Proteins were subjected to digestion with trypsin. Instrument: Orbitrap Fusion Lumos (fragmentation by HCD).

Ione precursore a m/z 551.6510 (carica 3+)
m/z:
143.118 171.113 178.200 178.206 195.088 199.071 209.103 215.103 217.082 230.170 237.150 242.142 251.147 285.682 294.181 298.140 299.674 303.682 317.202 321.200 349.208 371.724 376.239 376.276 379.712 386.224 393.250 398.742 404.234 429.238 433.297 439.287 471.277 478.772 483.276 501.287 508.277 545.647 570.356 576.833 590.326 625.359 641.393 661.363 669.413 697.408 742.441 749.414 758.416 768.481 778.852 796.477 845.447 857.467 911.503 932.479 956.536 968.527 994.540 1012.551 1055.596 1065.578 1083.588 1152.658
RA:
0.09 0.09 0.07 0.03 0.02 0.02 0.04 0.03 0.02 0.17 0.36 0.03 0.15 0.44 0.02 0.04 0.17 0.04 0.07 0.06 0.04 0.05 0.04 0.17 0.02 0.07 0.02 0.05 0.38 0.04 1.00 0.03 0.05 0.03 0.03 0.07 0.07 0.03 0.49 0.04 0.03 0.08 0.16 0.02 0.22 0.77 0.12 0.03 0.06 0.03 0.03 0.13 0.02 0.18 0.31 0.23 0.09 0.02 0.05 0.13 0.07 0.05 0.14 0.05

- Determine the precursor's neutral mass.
  1651.931 Da, from (m/z − 1.00728) × 3.

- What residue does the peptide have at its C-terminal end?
  Residue: lysine (K).

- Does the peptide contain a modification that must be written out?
  Yes, the peptide is modified: a TMT 6/10/11-plex tag on the N-terminus and a TMT 6/10/11-plex tag on K12.

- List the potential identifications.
  (+229.16)-SSPPVVDTAHGK(+229.16) (confidence 0.99)

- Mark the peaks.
  195.088 → int HG
199.071 → int DT-H2O
209.103 → int AH
215.103 → int VD
217.082 → int DT
230.170 → whole tag
285.682 → y3 2+
294.181 → int PPV
317.202 → b1
321.200 → y4 2+
371.724 → y5 2+
376.239 → a2
376.276 → y1
386.224 → b2-H2O
393.250 → int PPVV
404.234 → b2
429.238 → y6 2+
433.297 → y2
478.772 → y7 2+
483.276 → b3-H2O
501.287 → b3
508.277 → int PPVVD
545.647 → prec-H2O 3+
570.356 → y3
576.833 → y9 2+
625.359 → y10 2+
641.393 → y4
669.413 → a5
697.408 → b5
742.441 → y5
768.481 → a6
796.477 → b6
857.467 → y6
911.503 → b7
956.536 → y7
994.540 → b8-H2O
1012.551 → b8
1055.596 → y8
1065.578 → b9-H2O
1083.588 → b9
1152.658 → y9

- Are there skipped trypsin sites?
  Missed cleavages: none.